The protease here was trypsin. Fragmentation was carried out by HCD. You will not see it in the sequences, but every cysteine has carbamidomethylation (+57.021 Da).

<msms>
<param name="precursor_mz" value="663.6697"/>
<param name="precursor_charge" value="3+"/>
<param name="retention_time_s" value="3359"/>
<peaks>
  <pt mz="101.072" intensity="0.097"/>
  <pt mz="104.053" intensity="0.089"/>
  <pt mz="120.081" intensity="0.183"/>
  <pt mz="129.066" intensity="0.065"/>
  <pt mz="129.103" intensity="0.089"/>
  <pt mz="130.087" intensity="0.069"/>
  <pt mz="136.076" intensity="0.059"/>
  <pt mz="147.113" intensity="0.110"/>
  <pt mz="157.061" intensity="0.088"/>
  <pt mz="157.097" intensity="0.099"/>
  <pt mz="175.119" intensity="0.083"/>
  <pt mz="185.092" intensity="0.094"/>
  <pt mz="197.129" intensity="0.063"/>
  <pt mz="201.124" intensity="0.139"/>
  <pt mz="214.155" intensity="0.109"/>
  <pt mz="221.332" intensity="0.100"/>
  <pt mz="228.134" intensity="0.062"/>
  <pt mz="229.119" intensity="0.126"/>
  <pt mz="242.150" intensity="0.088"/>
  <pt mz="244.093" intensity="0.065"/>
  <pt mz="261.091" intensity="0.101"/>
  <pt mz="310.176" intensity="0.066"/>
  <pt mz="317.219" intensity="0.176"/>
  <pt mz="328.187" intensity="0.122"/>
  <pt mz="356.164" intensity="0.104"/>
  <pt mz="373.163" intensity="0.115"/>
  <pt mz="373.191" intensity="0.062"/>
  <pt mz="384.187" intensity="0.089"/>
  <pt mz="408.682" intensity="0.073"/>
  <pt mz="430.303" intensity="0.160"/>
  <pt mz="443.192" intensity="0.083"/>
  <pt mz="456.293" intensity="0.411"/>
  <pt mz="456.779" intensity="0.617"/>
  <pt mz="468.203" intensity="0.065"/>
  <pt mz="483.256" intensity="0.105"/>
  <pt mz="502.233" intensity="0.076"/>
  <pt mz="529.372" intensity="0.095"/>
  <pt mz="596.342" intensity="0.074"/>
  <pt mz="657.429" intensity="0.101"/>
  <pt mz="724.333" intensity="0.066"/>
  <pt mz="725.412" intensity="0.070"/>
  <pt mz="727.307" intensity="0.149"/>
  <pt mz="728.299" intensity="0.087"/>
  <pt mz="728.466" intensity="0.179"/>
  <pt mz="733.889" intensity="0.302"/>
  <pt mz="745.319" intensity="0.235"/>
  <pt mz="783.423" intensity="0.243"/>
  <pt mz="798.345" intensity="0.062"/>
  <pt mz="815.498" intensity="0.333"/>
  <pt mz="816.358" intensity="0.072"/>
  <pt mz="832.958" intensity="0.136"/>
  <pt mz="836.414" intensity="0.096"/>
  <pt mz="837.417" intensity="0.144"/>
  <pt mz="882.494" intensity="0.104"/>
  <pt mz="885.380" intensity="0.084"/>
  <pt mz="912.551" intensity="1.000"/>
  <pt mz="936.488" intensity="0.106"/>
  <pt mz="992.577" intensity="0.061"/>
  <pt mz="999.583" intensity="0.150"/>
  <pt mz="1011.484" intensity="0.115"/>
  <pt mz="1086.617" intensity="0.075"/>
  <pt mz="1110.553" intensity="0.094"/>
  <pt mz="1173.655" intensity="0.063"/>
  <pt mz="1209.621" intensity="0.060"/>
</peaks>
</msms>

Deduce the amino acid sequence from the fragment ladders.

Charge 3+ and m/z 663.6697 put the neutral mass of the precursor at 1987.987 Da.

Here is the y series, read from the C-terminus and starting from water plus a proton (19.018):
y1 147.113: +128.095 = K
y3 317.219: +170.106 = a gap consistent with A + V, or G + L/I
y4 430.303: +113.084 = L/I
y5 529.372: +99.069 = V
y6 657.429: +128.057 = Q
y7 728.466: +71.037 = A
y8 815.498: +87.032 = S
y9 912.551: +97.053 = P
y10 999.583: +87.032 = S
y11 1086.617: +87.034 = S
y12 1173.655: +87.038 = S
Gap from the last y ion to MH+: 815.34 = a gap of unknown composition

b series from the N-terminal end, starting value H+ (1.007):
b2 242.150: +241.143 = a gap consistent with L/I + Q
b3 373.191: +131.041 = M
b4 502.233: +129.042 = E
b6 745.319: +243.086 = a gap consistent with D + Q, or E + N, or G + W
b7 816.358: +71.039 = A

Putting the steps together: <241.143>ME<243.086>ASSSPSAQVL<170.106>K. This is not a full sequence. I and L are not distinguished.

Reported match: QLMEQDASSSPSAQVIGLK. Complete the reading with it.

- QL: calculated 241.143, observed 241.143
- QD: calculated 243.086, observed 243.086
- GL: calculated 170.106, observed 170.106
Whole peptide: calculated 1987.988 Da, measured 1987.987.

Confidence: near certain, 99%
Assigned peaks: {"101.07": "a1", "104.05": "imm(M)", "129.10": "y1-18", "130.09": "y1-17", "147.11": "y1", "157.10": "SP-28 internal", "185.09": "SP internal", "214.16": "a2", "228.13": "QV internal", "242.15": "b2", "244.09": "QD internal", "261.09": "ME internal", "317.22": "y3", "356.16": "b3-17", "373.19": "b3", "384.19": "PSAQ internal", "430.30": "y4", "456.78": "y9^2+", "483.26": "PSAQV internal", "502.23": "b4", "529.37": "y5", "596.34": "PSAQVI internal", "657.43": "y6", "727.31": "b6-18", "728.30": "b6-17", "728.47": "y7", "745.32": "b6", "798.35": "b7-18", "815.50": "y8", "816.36": "b7", "885.38": "b8-18", "912.55": "y9", "999.58": "y10", "1086.62": "y11", "1173.66": "y12"}